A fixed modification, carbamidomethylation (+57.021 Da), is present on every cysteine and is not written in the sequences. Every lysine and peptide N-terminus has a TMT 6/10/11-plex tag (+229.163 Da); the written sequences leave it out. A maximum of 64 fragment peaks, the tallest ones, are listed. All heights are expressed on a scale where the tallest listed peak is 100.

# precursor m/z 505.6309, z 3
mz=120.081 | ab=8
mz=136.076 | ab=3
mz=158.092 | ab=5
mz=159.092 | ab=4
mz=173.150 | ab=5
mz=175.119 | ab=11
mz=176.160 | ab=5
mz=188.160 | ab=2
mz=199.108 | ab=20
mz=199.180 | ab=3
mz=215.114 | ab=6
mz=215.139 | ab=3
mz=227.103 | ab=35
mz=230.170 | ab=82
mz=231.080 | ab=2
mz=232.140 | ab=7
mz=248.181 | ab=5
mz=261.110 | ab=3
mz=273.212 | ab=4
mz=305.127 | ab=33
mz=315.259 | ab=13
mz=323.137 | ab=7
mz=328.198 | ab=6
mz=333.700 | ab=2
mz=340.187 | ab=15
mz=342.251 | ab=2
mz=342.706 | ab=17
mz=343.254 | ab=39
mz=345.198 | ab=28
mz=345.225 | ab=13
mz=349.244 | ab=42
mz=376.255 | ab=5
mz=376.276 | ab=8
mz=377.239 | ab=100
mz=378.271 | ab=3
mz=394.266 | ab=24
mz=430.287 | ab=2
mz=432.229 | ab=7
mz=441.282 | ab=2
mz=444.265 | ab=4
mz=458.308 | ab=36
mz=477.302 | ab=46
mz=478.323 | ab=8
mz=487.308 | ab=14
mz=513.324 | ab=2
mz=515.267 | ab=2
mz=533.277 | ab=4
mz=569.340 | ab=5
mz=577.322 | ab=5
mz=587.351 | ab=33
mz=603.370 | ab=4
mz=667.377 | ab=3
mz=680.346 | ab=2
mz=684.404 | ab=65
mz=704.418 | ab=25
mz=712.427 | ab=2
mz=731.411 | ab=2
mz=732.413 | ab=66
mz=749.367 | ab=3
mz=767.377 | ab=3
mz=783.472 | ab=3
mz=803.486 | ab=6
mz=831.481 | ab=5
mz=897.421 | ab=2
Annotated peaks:
175.119: y1 +R
232.140: y2 +G
345.225: y3 +L
458.308: y4 +I
587.351: y5 +E
684.404: y6 +P
342.706: y6^2
783.472: y7 +V
343.254: b1 +L
603.370: b3 +YP
732.413: b4 +E
831.481: b5 +V
158.092: y1-NH3
215.114: y2-NH3
328.198: y3-NH3
441.282: y4-NH3
569.340: y5-H2O
667.377: y6-NH3
333.700: y6-H2O^2
315.259: a1
478.323: a2
704.418: a4
803.486: a5
340.187: int(PEI)
136.076: imm. Y
230.170: whole tag
Hits:
1. LYPEVPEILGR 99%
Elemental formula: C68[13C]4H116N15[15N]O19
Calculated mass: 1513.8707 Da
Explained intensity: 52%
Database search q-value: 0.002
Protein match: Magnesium-dependent phosphatase 1 (Mdp1, D4A4U3)
Organism: Rattus norvegicus
Neutral mass: 1513.871 Da
Residues the ladder does not order: Y2-P3

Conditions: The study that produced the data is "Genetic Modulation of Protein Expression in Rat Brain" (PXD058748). Sample origin: Rattus norvegicus. The sample: material: whole brain. The proteins underwent trypsin digestion. Which instrument and fragmentation? Orbitrap Fusion and HCD.